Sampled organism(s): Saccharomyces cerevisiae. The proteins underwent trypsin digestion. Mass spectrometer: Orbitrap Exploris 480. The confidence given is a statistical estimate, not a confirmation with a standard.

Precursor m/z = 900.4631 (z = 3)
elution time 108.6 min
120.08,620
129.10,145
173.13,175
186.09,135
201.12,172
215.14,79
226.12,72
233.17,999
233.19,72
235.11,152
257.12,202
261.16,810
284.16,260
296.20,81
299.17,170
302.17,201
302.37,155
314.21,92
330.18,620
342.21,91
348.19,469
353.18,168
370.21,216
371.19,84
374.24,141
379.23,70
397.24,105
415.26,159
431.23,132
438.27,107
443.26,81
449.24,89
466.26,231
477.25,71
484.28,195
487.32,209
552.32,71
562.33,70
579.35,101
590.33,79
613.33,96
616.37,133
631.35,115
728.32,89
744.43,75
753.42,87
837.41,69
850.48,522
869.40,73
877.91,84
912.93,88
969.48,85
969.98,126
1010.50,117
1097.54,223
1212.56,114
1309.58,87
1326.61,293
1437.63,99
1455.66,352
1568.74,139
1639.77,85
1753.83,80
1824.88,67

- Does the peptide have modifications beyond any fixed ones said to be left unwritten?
  Yes - carbamidomethylation on C17.

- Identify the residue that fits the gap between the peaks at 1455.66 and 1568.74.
  Gap 113.08: leucine or isoleucine (L/I), residue mass 113.08.

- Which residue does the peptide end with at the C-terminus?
  It is lysine (K).

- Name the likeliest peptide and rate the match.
  IFSLTSILANAIENDSC[+57.0215]PHELINK - 0.99

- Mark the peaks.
  * 233.17 = a2
* 261.16 = b2
* 120.08 = imm(F)
* 330.18 = b3-H2O
* 850.48 = y7
* 348.19 = b3
* 1455.66 = y12
* 1326.61 = y11
* 284.16 = internal-SLT-H2O
* 1097.54 = y9
* 370.21 = internal-LANA
* 487.32 = y4
* 257.12 = internal-ANA
* 302.17 = internal-SLT
* 173.13 = internal-SL-CO
* 201.12 = internal-SL
* 299.17 = internal-LAN
* 235.11 = internal-FS
* 129.10 = y1-H2O
* 374.24 = y3
* 1568.74 = y13
* 186.09 = internal-AN
* 616.37 = y5
* 969.98 = y17++ M+1
* 1010.50 = y8
* 631.35 = b6-H2O
* 1212.56 = y10
* 1437.63 = y12-H2O
* 314.21 = internal-SIL
* 449.24 = internal-FSLT
* 728.32 = y12++
* 912.93 = y16++
* 1309.58 = y11-NH3
* 753.42 = y6
* 969.48 = y17++
* 1639.77 = y14
* 443.26 = b4-H2O
* 296.20 = internal-SIL-H2O
* 1753.83 = y15
* 215.14 = internal-LT
* 590.33 = internal-PHELI
* 744.43 = b7-H2O
* 477.25 = internal-PHEL
* 562.33 = b5
* 1824.88 = y16

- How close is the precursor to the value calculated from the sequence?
  Theory gives m/z 900.4618; the error is then +1.4 ppm.

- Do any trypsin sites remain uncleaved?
  No.